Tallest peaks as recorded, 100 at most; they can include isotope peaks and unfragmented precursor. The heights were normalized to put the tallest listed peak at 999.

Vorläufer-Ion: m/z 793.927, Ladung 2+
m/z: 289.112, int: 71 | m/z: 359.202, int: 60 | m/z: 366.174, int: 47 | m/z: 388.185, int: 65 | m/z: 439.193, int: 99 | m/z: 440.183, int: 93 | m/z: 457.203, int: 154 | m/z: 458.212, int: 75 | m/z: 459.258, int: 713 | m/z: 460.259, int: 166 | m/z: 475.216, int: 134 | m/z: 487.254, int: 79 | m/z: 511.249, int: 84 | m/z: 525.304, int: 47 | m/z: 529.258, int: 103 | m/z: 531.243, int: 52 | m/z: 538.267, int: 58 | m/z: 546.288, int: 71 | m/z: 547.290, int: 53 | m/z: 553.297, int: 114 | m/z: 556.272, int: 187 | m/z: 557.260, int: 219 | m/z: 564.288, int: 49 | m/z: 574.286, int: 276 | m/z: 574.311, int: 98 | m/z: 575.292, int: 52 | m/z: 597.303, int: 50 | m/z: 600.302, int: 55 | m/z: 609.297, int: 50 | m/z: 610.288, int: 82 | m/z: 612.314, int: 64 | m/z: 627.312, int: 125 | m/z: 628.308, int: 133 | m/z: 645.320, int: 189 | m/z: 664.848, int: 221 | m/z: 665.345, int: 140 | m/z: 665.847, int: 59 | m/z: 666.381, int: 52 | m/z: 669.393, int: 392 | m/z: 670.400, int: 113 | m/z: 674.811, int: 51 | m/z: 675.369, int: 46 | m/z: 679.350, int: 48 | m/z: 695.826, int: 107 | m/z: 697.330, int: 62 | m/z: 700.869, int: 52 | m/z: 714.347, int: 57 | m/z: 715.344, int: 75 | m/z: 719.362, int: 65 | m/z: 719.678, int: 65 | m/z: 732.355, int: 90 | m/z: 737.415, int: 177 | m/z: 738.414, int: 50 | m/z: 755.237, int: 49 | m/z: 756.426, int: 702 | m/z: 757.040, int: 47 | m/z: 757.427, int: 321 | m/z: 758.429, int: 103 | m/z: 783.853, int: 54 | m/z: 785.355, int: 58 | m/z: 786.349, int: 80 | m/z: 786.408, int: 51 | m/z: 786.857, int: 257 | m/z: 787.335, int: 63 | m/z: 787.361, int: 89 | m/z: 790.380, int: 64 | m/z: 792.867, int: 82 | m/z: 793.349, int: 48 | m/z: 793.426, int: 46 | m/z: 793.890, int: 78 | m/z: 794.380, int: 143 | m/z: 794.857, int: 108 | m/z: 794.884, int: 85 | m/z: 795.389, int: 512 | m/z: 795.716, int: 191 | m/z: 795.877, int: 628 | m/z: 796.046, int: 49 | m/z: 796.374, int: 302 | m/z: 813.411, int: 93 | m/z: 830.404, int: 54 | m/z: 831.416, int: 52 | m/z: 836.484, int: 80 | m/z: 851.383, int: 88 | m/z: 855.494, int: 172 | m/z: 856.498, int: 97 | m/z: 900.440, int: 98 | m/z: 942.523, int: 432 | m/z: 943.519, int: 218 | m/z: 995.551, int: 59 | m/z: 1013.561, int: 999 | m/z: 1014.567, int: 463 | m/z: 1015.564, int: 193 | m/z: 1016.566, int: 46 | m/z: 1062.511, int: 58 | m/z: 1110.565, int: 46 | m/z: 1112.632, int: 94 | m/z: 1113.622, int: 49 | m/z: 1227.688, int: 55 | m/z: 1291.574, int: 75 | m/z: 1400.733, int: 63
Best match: SVSSNVASVSPIPAGSK (secure, 99%)
Modified residues: none
Chemical formula: C67H115N19O25
Calculated mass: 1585.8312 Da
Bonds covered: 8 of 16
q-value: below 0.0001
Organism: Homo sapiens
Neutral mass: 1585.839 Da
Residues whose order the peaks leave open: S1-V2, S3-N5, P11-I12, P13-K17
Peak annotations: 289.11 internal SSN | 388.19 internal VSSN | 457.20 b5-H2O | 459.26 y5 | 460.26 y5+i | 475.22 b5 | 546.29 a6 | 547.29 a6+i | 556.27 b6-H2O | 557.26 b6-NH3 | 574.29 b6 | 575.29 b6+i | 627.31 b7-H2O | 645.32 b7 | 669.39 y7 | 670.40 y7+i | 700.87 y15^2 | 714.35 b8-H2O | 732.36 b8 | 756.43 y8 | 757.43 y8+i | 758.43 y8+2i | 813.41 b9-H2O | 855.49 y9 | 856.50 y9+i | 900.44 b10-H2O | 942.52 y10 | 943.52 y10+i | 995.55 y11-H2O | 1013.56 y11 | 1014.57 y11+i | 1015.56 y11+2i | 1016.57 y11+3i | 1110.57 b12-H2O | 1112.63 y12 | 1400.73 y15

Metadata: The sample analysed here came from Homo sapiens. Cortex homogenised, sarkosyl-insoluble fraction isolated by ultracentrifugation, FASP trypsin digestion with acrylamide alkylation, C18 desalting; nanoElute C18 90 min gradient on timsTOF Pro in DDA-PASEF mode. Sample details: material: cerebral cortex; clinical group: chronic traumatic encephalopathy; extract: sarkosyl-insoluble fraction. Protease used: trypsin. What were the spectra measured on? timsTOF Pro.